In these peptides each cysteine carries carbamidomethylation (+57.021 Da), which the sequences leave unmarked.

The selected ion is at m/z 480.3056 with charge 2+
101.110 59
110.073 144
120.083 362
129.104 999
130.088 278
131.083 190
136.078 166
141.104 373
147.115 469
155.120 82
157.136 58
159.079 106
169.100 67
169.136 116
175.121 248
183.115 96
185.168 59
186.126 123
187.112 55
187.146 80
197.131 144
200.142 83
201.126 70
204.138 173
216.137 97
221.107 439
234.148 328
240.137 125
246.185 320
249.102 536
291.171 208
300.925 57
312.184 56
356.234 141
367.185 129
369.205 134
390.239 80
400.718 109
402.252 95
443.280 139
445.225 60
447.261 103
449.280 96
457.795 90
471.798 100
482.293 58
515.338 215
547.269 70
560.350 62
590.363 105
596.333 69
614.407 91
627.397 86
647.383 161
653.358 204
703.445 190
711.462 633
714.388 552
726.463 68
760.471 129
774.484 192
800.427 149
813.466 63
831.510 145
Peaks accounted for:
147.12,y1
246.19,y2
390.24,y4
647.38,y6
760.47,y7
831.51,y8
200.14,b2
129.10,y1-H2O
130.09,y1-NH3
187.11,y4-NH3²⁺
183.12,b2-NH3
101.11,a1
Peptide: KALEKSGVK
Posterior probability: 90%
Other contenders: none in contention
Molecular formula: C42H78N12O13; Monoisotopic mass: 958.5811 Da; Mass error: +16.2 ppm; Backbone bonds with an ion: 6 of 8; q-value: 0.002; Neutral mass: 958.597 Da

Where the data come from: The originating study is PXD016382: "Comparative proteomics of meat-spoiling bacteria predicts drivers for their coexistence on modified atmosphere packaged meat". Conditions of this sample: material: bacterial cells; medium: meat simulation medium; time: exponential growth phase. The proteins were cleaved with trypsin. Instrument used: Q Exactive HF-X. Fragmentation used: HCD.